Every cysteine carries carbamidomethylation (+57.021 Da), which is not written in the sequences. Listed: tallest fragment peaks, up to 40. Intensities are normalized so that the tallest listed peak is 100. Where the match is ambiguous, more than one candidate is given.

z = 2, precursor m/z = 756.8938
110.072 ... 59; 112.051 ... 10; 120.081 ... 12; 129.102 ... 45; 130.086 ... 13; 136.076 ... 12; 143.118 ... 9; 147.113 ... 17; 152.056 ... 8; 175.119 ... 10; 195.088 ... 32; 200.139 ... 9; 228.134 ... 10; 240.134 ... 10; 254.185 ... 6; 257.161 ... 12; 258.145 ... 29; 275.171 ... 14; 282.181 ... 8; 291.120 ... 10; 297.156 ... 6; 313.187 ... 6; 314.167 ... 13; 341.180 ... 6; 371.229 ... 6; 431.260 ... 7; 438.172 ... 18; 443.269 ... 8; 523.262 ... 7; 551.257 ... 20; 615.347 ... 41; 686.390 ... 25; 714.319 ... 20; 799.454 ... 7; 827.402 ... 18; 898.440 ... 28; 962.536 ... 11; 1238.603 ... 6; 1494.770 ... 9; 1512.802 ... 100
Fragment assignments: y1 +K 147.113 | y2 +Q 275.171 | y4 +GV 431.260 | y6 +PS 615.347 | y7 +A 686.390 | y9 +YI 962.536 | b2 +HG 195.088 | b4 +NE 438.172 | b5 +I 551.257 | b6 +Y 714.319 | b7 +I 827.402 | b8 +A 898.440 | b12 1238.603 | y1-18 129.102 | y1-17 130.086 | y2-18 257.161 | y2-17 258.145 | b3-18 291.120 | a5 523.262 | internal VQ-28 200.139 | internal VQ 228.134 | internal IAP 282.181 | internal PSGV 341.180 | immonium H 110.072 | immonium Y 136.076
Assignment: HGNEIYIAPSGVQK
Assignment confidence: 99%
Formula: C67H105N19O21; Intensity explained: 68%; Bonds covered: 9 of 13; From protein: Methylthioribulose-1-phosphate dehydratase (Apip, Q9WVQ5); Taxon: Mus musculus

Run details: Sample: Mus musculus. Recorded for this sample: strain: NOD; material: pancreatic islets. The digestion used trypsin. Instrument of acquisition: timsTOF. Processing: isotope clusters collapsed and converted to charge 1; other peaks left as measured.